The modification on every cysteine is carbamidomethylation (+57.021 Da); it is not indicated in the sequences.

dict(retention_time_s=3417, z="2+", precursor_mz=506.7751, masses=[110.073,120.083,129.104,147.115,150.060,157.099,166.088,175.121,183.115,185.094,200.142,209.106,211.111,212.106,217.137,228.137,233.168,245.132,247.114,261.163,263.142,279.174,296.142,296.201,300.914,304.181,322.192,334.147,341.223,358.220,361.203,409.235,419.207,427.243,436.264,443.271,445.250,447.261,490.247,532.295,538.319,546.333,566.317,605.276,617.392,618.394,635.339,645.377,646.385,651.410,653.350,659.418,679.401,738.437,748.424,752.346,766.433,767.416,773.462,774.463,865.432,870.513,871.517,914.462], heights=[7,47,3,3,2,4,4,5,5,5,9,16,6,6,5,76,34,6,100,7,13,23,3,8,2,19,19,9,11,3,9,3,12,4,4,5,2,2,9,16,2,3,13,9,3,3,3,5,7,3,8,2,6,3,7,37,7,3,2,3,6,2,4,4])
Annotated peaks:
immonium H: 110.073
immonium F: 120.083
y(1): 150.060
b(2): 209.106
y(2): 247.114
b(3)-18: 304.181
b(3): 322.192
y(3): 334.147
internal LPF: 358.220
internal PFLS: 445.250
a(5): 538.319
b(5): 566.317
a(6): 651.410
b(6): 679.401
a(7): 738.437
b(7)-18: 748.424
b(7): 766.433
Interpretation: HALPFLSPM
Assignment confidence: 0.99
Modifications: none
Bonds covered: 6 of 8
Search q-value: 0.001
Source protein: L-lactate dehydrogenase (ldh, A0A2X0QQL6)
Neutral mass: 1011.536 Da

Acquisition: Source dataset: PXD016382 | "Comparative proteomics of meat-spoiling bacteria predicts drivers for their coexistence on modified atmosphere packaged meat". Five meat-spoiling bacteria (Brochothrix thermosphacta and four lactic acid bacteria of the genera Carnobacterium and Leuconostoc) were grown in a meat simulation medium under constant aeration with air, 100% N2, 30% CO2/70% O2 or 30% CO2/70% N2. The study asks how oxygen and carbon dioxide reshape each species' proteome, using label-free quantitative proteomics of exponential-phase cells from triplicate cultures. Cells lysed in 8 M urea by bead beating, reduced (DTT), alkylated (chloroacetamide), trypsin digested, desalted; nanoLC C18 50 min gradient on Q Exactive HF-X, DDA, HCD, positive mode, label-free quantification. Recorded for this sample: material: bacterial cells; medium: meat simulation medium; time: exponential growth phase. The digest was prepared with trypsin. The instrument was Q Exactive HF-X, and the fragmentation method was HCD.